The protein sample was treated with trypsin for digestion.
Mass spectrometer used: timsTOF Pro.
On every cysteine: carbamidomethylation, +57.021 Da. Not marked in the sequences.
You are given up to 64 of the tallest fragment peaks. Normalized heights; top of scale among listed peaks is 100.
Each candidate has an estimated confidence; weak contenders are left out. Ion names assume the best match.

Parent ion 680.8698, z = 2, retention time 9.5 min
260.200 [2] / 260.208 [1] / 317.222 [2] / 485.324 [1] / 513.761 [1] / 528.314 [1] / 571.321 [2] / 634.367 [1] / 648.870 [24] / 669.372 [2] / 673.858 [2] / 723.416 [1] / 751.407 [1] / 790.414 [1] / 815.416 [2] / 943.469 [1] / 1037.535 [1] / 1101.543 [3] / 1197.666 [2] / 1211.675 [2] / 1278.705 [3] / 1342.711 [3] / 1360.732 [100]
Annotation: 260.200: y2, 317.222: y3, 513.761: b9-H2O++, 528.314: y5-H2O, 571.321: b5, 648.870: precursor-CH4SO++, 790.414: y7, 815.416: b7, 943.469: b8, 1101.543: b10, 1197.666: y11-CH4SO, 1360.732: precursor
Likeliest peptide: VSVREPM[Oxidation]QTGIK, 90%
PTMs: oxidation on M7
Molecular formula: C57H101N17O19S
Theoretical neutral mass: 1359.7180 Da
Mass error: +5.1 ppm
Intensity explained: 88%
Bond coverage: 5 of 11
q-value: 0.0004